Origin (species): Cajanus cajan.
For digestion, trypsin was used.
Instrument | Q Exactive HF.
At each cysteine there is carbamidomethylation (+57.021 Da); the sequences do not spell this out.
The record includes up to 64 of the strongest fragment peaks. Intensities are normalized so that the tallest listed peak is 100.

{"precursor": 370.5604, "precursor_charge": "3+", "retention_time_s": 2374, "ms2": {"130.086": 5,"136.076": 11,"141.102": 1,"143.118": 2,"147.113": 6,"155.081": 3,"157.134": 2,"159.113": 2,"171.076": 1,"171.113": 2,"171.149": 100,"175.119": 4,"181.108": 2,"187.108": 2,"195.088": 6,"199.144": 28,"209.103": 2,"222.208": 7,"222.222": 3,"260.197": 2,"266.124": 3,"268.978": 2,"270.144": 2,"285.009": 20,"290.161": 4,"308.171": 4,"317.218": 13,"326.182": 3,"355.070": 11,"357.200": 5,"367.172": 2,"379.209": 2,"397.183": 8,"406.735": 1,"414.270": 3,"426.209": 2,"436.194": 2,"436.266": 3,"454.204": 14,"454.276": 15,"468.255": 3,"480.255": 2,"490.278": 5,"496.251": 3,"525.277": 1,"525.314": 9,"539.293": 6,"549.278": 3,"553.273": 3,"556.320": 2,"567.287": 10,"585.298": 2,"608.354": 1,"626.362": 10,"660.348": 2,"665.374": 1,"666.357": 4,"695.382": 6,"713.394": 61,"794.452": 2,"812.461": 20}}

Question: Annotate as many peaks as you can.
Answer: y(1)-NH3+ = 130.086, internal GL-CO = 143.118, y(1)+ = 147.113, y(3)++ = 159.113, internal GL = 171.113, a(2)+ = 171.149, internal AH-CO = 181.108, internal VS = 187.108, internal HG = 195.088, b(2)+ = 199.144, internal AH = 209.103, y(2)+ = 260.197, internal AHG = 266.124, internal HGL = 308.171, y(3)+ = 317.218, y(7)++ = 357.200, internal TAHG = 367.172, internal AHGL = 379.209, internal STAH = 397.183, y(8)++ = 406.735, y(4)-H2O+ = 436.266, y(4)+ = 454.276, y(5)+ = 525.314, y(6)-H2O+ = 608.354, y(6)+ = 626.362, y(7)-H2O+ = 695.382, y(7)+ = 713.394, y(8)-H2O+ = 794.452, y(8)+ = 812.461

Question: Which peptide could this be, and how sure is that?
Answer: VVVVSTAHGLK 0.99

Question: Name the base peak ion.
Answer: mz=171.149; ion=a(2)+; description=the first 2 residues (VV), charge 1+, minus CO